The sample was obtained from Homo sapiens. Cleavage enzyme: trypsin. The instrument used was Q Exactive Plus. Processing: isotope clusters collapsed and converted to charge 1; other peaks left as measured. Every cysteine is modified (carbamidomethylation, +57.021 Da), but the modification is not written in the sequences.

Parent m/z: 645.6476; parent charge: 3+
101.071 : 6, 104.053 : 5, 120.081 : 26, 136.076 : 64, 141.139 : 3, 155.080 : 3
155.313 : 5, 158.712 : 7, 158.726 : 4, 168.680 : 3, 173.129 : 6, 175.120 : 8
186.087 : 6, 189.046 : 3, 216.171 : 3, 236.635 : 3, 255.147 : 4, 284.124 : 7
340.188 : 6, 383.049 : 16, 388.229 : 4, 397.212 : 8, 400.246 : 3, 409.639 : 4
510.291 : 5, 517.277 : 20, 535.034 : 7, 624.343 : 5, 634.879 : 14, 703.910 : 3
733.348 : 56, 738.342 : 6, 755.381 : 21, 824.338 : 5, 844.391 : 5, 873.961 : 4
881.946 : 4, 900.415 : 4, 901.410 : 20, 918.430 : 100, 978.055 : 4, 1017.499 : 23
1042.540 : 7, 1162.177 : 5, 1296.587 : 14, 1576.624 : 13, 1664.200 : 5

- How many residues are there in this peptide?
  17 residues long.

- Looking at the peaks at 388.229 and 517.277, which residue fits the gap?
  The match is glutamate (E): gap 129.048, residue mass 129.043.

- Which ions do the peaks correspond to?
  101.071 -> Q immonium | 104.053 -> M immonium | 136.076 -> Y immonium | 155.080 -> b2 | 175.120 -> y1 | 186.087 -> int(GQ) | 284.124 -> b3 | 340.188 -> int(PEL) | 388.229 -> y3 | 397.212 -> b4 | 510.291 -> b5 | 517.277 -> y4 | 624.343 -> b6 | 733.348 -> y6 | 738.342 -> b7-17 | 755.381 -> b7 | 844.391 -> y7-17 | 900.415 -> b8-18 | 901.410 -> b8-17 | 918.430 -> b8 | 1017.499 -> b9

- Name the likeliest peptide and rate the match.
  1. GPELINMYVGQSEENVR, probability 0.99